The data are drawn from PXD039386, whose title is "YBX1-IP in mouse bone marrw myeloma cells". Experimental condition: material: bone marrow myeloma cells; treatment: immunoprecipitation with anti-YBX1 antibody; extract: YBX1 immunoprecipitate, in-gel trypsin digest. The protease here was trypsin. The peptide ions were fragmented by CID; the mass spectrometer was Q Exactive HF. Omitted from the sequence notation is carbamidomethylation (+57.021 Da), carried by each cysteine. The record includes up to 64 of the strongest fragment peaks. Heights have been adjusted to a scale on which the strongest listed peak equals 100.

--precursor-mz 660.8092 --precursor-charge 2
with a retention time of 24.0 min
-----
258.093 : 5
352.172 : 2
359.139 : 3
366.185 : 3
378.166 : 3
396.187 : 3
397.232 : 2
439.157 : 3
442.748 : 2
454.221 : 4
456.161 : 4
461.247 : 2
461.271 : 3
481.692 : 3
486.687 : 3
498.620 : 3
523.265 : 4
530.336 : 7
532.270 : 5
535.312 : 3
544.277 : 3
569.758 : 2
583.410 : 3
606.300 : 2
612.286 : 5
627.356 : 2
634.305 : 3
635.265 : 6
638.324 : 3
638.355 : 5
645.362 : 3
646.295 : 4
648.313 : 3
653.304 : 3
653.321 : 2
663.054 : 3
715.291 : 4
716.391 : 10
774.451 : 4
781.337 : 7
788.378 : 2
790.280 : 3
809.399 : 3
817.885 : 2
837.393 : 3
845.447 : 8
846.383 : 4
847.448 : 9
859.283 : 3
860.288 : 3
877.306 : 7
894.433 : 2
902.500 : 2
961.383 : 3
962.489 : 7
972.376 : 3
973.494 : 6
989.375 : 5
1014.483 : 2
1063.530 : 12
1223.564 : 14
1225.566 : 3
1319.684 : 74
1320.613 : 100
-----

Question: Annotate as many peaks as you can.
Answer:
* 258.093 = b(2)
* 359.139 = b(3)
* 456.161 = b(4)-H2O
* 523.265 = y(10)-H2O²⁺
* 532.270 = y(10)²⁺
* 612.286 = y(11)²⁺
* 716.391 = y(7)-NH3
* 790.280 = b(7)
* 847.448 = y(8)
* 859.283 = b(8)-H2O
* 860.288 = b(8)-NH3
* 877.306 = b(8)
* 962.489 = y(9)
* 972.376 = b(9)-H2O
* 1063.530 = y(10)
* 1223.564 = y(11)
* 1320.613 = p

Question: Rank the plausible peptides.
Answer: PCTDNSDSLIAK
Assignment confidence: very strong, 99%
Other contenders: none in contention

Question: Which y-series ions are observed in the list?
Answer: y8, y9, y10 and y11.